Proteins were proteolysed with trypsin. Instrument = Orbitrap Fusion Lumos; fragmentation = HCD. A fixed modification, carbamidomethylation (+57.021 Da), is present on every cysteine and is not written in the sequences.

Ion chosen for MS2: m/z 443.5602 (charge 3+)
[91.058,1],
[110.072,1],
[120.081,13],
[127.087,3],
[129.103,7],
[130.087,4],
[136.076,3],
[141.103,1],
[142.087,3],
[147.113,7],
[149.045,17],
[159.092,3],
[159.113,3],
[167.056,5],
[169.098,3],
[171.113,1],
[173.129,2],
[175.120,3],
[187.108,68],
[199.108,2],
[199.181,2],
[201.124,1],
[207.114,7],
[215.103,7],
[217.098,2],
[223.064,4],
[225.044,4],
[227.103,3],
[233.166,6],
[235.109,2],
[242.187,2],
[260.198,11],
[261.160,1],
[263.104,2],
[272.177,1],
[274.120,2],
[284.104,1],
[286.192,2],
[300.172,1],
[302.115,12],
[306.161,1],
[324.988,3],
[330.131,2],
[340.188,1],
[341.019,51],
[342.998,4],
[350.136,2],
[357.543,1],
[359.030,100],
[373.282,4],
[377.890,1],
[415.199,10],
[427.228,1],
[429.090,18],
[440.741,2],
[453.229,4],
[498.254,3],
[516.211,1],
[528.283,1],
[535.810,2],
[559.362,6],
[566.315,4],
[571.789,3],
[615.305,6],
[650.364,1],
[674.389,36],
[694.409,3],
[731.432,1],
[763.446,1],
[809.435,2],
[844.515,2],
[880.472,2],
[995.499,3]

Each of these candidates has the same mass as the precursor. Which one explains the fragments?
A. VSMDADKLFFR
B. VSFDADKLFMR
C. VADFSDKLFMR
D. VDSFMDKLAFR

B, namely VSFDADKLFMR.

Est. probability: 0.99
Peak identities:
187.108 → b2
120.081 → imm. F
615.305 → y10 2+
566.315 → y4
453.229 → y3
498.254 → y8 2+
175.120 → y1
159.113 → a2
995.499 → y8
169.098 → b2-H2O
571.789 → y9 2+
694.409 → y5
809.435 → y6
880.472 → y7
350.136 → int SFD
440.741 → y7 2+
306.161 → y2